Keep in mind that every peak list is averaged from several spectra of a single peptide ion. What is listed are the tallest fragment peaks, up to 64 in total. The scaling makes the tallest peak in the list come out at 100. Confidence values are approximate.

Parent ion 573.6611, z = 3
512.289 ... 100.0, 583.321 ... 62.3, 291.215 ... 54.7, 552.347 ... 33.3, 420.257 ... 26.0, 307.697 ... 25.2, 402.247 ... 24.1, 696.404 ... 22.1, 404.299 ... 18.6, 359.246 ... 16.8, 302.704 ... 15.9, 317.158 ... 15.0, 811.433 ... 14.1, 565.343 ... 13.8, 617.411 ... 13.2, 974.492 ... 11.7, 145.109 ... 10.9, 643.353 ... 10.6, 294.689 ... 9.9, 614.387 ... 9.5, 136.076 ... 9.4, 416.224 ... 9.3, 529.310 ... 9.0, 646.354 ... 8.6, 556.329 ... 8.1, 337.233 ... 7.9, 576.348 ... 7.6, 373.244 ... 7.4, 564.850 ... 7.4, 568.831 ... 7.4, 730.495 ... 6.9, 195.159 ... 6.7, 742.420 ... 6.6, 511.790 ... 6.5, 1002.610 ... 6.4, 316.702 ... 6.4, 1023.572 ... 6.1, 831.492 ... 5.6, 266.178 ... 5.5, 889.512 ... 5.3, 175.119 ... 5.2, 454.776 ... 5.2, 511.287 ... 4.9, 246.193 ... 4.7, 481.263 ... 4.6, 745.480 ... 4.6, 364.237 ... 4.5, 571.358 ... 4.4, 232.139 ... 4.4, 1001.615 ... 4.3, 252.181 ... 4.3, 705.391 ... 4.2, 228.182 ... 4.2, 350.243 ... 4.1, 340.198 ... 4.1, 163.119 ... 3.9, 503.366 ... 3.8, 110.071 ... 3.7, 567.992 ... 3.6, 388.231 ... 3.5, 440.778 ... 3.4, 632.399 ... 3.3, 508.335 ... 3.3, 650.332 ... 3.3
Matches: {"(+144.10)-K(+144.10)NTIYDIYEK(+144.10)": "99%"}
Modifications: an iTRAQ 4-plex tag on the N-terminus, an iTRAQ 4-plex tag on K1 and an iTRAQ 4-plex tag on K10 | Molecular formula: C71[13C]9H127N16[15N]3O22 | Calculated monoisotopic mass: 1717.9616 Da | Bond coverage: 8 of 9
What each peak is:
512.289 b6^2
583.321 y3
291.215 y1
420.257 y2
307.697 b3-H2O^2
402.247 y2-H2O
696.404 y4
811.433 y5
974.492 y6
145.109 cleaved tag
614.387 b3-H2O
136.076 immonium Y
373.244 b4^2
568.831 b7^2
316.702 b3^2
1023.572 b6
266.178 b2^2
454.776 b5^2
745.480 b4
364.237 b4-H2O^2
632.399 b3

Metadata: The sample material stems from Plasmodium falciparum. MS/MS fragmentation: HCD.